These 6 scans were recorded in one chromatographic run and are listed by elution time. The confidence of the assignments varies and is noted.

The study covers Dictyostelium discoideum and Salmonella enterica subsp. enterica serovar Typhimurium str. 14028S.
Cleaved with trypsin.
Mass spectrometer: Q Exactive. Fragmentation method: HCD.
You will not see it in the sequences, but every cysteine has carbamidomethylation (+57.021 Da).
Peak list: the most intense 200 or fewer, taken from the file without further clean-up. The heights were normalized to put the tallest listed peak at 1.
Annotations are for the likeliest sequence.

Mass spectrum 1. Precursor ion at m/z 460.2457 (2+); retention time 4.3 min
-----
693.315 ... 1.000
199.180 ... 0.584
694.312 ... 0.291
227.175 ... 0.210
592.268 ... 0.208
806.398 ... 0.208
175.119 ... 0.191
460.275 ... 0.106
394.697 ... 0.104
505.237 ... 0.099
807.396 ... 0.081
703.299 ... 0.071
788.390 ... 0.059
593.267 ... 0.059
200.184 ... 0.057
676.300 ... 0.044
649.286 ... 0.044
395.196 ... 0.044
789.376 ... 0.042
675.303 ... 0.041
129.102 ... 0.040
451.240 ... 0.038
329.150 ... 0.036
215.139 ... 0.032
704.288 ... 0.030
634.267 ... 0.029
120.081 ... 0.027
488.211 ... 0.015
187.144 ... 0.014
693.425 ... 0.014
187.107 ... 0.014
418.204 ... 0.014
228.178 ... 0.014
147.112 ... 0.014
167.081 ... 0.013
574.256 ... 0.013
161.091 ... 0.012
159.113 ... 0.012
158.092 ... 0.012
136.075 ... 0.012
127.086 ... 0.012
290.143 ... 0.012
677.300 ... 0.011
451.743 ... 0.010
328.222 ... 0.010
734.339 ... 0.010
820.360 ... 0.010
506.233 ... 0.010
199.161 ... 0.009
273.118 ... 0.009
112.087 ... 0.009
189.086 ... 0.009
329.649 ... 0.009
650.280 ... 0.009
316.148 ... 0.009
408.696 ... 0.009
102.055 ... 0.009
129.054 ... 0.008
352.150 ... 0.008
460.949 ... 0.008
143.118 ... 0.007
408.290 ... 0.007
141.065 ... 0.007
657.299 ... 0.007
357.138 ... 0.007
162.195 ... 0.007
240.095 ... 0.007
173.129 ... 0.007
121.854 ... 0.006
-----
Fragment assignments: 112.09: imm R-17 | 158.09: y(1)-17 | 161.09: TS-28 internal | 175.12: y(1) | 187.14: LT-28 internal | 189.09: TS internal | 199.18: a(2) | 200.18: a(2) M+1 | 215.14: LT internal | 227.18: b(2) | 228.18: b(2) M+1 | 273.12: y(2)-17 | 290.14: y(2) | 328.22: b(3) | 394.70: y(7)-18^2+ | 395.20: y(7)-18^2+ M+1 | 418.20: y(3) | 451.24: precursor-18^2+ | 451.74: precursor-18^2+ M+1 | 488.21: y(4)-17 | 505.24: y(4) | 574.26: y(5)-18 | 592.27: y(5) | 593.27: y(5) M+1 | 675.30: y(6)-18 | 693.32: y(6) | 694.31: y(6) M+1 | 788.39: y(7)-18 | 789.38: y(7)-17 | 806.40: y(7) | 807.40: y(7) M+1
Call: ILTSSQDR
Probability correct: 99%
Chemical formula: C37H66N12O15 | Theoretical neutral mass: 918.4771 Da | Error: -0.2 ppm | Matched intensity: 83% | Protein match: Actin-related protein 2/3 complex subunit 1 (arcA, O96622)

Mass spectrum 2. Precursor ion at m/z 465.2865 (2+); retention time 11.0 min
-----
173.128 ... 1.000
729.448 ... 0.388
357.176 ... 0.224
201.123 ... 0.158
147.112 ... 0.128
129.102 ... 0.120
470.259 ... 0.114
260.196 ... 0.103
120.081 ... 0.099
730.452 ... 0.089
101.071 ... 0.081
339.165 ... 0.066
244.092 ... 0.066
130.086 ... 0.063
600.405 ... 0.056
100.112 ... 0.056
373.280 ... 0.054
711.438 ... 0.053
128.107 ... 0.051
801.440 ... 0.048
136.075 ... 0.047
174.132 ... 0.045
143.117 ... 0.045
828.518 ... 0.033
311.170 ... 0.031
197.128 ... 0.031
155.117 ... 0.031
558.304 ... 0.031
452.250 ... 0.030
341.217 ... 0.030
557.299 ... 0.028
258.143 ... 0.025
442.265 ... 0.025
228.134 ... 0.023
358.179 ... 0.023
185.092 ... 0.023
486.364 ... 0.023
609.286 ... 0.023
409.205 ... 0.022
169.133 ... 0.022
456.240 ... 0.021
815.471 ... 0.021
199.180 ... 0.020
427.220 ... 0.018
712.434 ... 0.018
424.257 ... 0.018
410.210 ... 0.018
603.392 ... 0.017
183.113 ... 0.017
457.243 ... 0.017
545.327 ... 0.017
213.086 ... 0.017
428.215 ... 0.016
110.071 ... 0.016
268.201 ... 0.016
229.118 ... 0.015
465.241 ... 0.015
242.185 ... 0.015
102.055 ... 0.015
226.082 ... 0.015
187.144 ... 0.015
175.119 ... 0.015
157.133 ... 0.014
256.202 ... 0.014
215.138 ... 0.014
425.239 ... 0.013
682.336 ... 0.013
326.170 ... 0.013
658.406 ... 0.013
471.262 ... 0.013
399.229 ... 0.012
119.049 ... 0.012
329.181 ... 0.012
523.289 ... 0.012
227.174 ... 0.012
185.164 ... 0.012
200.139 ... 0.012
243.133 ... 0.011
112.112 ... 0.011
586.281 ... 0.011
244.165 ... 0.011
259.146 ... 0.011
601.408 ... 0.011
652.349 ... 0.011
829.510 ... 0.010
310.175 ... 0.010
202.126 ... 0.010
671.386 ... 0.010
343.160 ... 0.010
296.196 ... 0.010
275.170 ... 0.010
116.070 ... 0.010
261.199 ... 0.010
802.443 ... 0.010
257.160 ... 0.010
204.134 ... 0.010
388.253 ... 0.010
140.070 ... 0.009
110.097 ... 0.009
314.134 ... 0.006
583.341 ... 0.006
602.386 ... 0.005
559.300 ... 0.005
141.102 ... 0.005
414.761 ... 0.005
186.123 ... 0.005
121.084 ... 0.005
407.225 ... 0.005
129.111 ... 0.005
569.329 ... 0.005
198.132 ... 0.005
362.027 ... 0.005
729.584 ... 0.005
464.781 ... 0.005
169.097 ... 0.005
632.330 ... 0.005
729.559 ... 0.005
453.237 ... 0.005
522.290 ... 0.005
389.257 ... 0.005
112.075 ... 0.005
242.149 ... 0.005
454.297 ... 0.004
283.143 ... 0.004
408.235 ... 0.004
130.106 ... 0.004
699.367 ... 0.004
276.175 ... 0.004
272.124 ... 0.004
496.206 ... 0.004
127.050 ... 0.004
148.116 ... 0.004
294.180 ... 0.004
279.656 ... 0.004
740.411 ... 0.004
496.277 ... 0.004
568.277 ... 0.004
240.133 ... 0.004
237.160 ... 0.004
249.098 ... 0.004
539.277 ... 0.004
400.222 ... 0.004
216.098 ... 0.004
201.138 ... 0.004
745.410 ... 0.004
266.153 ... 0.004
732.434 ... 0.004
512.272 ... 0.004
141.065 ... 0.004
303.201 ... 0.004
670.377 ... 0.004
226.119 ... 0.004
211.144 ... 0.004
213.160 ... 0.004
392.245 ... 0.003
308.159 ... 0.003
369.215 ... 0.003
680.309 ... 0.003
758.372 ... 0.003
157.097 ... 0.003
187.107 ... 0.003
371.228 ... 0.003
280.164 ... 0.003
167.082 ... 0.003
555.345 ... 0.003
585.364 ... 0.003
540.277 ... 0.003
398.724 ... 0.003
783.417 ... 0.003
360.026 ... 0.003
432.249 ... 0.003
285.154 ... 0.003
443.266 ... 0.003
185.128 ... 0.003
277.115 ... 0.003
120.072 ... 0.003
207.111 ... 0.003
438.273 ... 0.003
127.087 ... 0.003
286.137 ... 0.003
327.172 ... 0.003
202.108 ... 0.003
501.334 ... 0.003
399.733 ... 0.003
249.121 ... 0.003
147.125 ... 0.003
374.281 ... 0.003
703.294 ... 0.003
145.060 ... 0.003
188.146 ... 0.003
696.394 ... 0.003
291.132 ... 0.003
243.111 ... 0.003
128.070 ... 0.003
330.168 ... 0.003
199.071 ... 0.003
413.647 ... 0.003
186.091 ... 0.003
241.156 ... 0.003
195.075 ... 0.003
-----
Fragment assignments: 102.06: imm E | 129.10: y(1)-18 | 130.09: y(1)-17 | 130.11: y(1)-18 M+1 | 147.11: y(1) | 148.12: y(1) M+1 | 173.13: a(2) | 174.13: a(2) M+1 | 183.11: b(2)-18 | 199.18: LI-28 internal | 200.14: NL-28 internal | 201.12: b(2) | 202.13: b(2) M+1 | 216.10: EN-28 internal | 226.08: EN-18 internal | 227.17: LI internal | 228.13: NL internal | 229.12: VE internal | 242.19: y(2)-18 | 244.09: EN internal | 260.20: y(2) | 261.20: y(2) M+1 | 330.17: b(3) | 339.17: ENL-18 internal | 341.22: NLI internal | 343.16: VEN internal | 357.18: ENL internal | 358.18: ENL internal M+1 | 373.28: y(3) | 374.28: y(3) M+1 | 414.76: y(7)^2+ | 470.26: ENLI internal | 471.26: ENLI internal M+1 | 486.36: y(4) | 539.28: b(5)-18 | 600.41: y(5) | 601.41: y(5) M+1 | 670.38: b(6) | 711.44: y(6)-18 | 729.45: y(6) | 730.45: y(6) M+1 | 828.52: y(7)
Call: TVENLIIK
Probability correct: 99%
Chemical formula: C42H76N10O13 | Theoretical neutral mass: 928.5593 Da | Error: -1.0 ppm | Matched intensity: 64% | Protein match: Small ribosomal subunit protein mS41 (DDB_G0276039, Q75JN4)

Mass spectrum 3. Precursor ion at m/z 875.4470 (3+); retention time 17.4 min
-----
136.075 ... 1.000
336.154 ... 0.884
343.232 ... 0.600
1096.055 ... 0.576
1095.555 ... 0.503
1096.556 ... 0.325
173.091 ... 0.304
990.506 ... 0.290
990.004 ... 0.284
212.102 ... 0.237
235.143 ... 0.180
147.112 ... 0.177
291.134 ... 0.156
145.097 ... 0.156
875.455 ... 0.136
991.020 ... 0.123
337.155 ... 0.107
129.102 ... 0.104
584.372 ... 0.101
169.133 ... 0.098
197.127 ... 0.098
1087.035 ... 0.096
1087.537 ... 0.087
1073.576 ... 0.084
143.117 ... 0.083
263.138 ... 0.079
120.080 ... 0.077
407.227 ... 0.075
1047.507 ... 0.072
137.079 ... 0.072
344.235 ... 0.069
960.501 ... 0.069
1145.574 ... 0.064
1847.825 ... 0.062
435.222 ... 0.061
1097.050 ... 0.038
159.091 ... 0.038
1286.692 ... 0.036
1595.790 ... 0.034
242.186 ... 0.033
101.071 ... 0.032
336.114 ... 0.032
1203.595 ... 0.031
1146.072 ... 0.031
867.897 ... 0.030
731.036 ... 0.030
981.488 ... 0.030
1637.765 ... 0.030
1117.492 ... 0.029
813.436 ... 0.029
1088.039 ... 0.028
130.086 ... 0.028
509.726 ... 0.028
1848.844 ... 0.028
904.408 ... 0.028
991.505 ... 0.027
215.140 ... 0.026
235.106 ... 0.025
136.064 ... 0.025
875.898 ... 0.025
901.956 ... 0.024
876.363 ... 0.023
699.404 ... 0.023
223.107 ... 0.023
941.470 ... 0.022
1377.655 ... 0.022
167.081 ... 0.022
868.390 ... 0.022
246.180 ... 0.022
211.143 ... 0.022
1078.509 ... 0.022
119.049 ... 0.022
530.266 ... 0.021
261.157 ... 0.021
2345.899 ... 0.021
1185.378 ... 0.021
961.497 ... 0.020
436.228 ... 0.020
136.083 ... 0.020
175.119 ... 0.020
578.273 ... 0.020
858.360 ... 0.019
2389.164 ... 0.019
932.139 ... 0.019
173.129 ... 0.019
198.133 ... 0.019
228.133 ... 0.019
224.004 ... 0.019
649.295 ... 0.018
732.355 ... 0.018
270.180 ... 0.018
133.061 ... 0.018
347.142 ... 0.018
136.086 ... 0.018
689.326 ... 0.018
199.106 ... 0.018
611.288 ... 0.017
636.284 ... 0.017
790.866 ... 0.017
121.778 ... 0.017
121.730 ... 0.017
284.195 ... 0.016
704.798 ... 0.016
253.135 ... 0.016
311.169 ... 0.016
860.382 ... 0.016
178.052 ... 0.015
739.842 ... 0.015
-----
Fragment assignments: 120.08: imm F | 129.10: y(1)-18 | 130.09: y(1)-17 | 136.08: imm Y | 137.08: imm Y M+1 | 145.10: a(2) | 147.11: y(1) | 159.09: imm W | 169.13: VP-28 internal | 173.09: b(2) | 197.13: VP internal | 198.13: VP internal M+1 | 199.11: PT internal | 211.14: IP internal | 212.10: PN internal | 235.11: AY internal | 235.14: YV-28 internal | 246.18: y(2) | 261.16: IF internal | 263.14: YV internal | 311.17: VPN internal | 336.15: b(3) | 337.16: b(3) M+1 | 343.23: y(3) | 344.24: y(3) M+1 | 407.23: y(8)^2+ | 435.22: b(4) | 436.23: b(4) M+1 | 584.37: y(6) | 699.40: y(7) | 813.44: y(8) | 941.47: y(17)^2+ | 960.50: y(9) | 961.50: y(9) M+1 | 981.49: y(18)-17^2+ | 990.00: y(18)^2+ | 990.51: y(18)^2+ M+1 | 1087.04: y(20)-17^2+ | 1087.54: y(20)-17^2+ M+1 | 1088.04: y(20)-17^2+ M+2 | 1095.56: y(20)^2+ | 1096.06: y(20)^2+ M+1 | 1096.56: y(20)^2+ M+2 | 1097.05: y(20)^2+ M+3 | 1286.69: y(12)
Call: TAYVPNPTWGNHNVIFNDAGIPVK
Probability correct: 99%
Chemical formula: C121H178N32O34 | Theoretical neutral mass: 2623.3183 Da | Error: +0.3 ppm | Matched intensity: 78% | Protein match: Aspartate aminotransferase, mitochondrial (aatA, Q55F21)

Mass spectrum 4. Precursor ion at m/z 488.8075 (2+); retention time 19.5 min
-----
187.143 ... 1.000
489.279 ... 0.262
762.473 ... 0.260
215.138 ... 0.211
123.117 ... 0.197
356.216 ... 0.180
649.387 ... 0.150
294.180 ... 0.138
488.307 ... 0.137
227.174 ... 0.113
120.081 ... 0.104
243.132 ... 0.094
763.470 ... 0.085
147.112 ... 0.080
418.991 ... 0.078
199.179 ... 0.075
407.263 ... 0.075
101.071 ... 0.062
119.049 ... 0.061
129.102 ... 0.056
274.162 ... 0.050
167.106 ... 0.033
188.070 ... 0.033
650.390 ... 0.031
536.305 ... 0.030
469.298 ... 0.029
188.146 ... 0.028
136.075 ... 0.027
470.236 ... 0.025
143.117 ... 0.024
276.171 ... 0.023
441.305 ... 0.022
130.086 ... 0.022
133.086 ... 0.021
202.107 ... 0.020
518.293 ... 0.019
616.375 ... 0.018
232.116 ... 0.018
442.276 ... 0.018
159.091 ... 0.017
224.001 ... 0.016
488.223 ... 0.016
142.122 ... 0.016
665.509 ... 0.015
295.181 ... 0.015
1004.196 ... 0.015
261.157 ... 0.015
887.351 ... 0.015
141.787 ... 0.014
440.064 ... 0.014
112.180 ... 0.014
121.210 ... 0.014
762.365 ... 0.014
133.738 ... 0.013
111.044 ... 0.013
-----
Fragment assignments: 120.08: imm F | 129.10: y(1)-18 | 130.09: y(1)-17 | 147.11: y(1) | 187.14: a(2) | 188.15: a(2) M+1 | 199.18: LL-28 internal | 215.14: b(2) | 227.17: LL internal | 243.13: LE internal | 261.16: IF internal | 276.17: y(2)-18 | 294.18: y(2) | 295.18: y(2) M+1 | 356.22: LLE internal | 407.26: y(3) | 441.31: b(4) | 469.30: LLLE internal | 518.29: y(4)-18 | 536.31: y(4) | 649.39: y(5) | 650.39: y(5) M+1 | 762.47: y(6) | 763.47: y(6) M+1
Call: TLLLEIFK
Probability correct: 95%
Chemical formula: C48H81N9O12 | Theoretical neutral mass: 975.6005 Da | Error: -0.0 ppm | Matched intensity: 69% | Protein match: Probable replication factor C subunit 3 (rfc3, Q54BN3)

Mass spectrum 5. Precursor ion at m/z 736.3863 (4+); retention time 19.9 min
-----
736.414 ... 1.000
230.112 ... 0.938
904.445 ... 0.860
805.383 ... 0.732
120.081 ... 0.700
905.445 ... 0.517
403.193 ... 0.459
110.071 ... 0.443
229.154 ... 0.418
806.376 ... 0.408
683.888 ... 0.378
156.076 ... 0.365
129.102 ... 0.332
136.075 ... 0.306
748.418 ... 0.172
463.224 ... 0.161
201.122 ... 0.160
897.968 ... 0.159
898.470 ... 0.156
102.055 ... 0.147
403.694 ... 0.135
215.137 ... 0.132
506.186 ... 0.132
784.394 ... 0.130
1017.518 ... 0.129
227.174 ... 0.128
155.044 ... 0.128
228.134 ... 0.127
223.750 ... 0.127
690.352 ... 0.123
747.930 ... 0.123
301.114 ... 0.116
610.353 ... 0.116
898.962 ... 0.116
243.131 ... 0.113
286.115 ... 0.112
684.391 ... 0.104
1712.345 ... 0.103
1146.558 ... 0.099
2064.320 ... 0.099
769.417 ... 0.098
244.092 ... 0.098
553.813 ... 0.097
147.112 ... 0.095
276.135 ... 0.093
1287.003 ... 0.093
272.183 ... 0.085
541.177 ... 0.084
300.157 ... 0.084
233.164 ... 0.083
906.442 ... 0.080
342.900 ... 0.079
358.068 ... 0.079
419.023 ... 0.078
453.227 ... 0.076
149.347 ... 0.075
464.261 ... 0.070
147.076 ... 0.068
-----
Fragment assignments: none
Call: no confident match

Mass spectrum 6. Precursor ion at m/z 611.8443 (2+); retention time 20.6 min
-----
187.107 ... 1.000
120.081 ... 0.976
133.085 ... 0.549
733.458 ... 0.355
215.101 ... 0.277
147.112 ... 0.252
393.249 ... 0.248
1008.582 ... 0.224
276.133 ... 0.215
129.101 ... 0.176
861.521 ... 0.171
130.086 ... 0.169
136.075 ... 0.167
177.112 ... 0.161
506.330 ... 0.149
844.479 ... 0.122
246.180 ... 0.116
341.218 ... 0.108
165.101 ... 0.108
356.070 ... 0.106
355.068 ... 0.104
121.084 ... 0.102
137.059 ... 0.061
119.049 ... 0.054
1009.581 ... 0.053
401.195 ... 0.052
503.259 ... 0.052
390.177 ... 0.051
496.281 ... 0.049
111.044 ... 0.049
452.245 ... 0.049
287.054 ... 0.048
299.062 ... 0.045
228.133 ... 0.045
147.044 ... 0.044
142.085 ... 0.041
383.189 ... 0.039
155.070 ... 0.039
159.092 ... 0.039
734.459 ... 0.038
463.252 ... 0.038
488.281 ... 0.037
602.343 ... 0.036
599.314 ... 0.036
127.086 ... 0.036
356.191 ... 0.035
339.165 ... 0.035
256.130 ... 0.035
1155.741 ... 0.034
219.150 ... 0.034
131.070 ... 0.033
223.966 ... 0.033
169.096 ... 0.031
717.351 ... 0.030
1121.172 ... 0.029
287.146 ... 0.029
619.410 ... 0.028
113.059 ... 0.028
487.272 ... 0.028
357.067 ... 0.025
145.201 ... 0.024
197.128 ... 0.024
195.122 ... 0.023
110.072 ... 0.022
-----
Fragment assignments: 120.08: imm F | 121.08: imm F M+1 | 129.10: y(1)-18 | 130.09: y(1)-17 | 147.11: y(1) | 187.11: a(2) | 215.10: b(2) | 228.13: NI internal | 246.18: y(2) | 276.13: FQ internal | 341.22: NIL internal | 356.19: QNI internal | 390.18: FQN internal | 393.25: y(3) | 488.28: NILF internal | 496.28: y(8)-17^2+ | 503.26: FQNI internal | 506.33: y(4) | 619.41: y(5) | 717.35: b(6) | 733.46: y(6) | 734.46: y(6) M+1 | 844.48: y(7)-17 | 861.52: y(7) | 1008.58: y(8) | 1009.58: y(8) M+1
Call: DVFQNILFVK
Probability correct: 99%
Chemical formula: C59H91N13O15 | Theoretical neutral mass: 1221.6758 Da | Error: -1.4 ppm | Matched intensity: 68% | Protein match: Eukaryotic translation initiation factor 4E family protein (DDB_G0270910, B0G0Z1)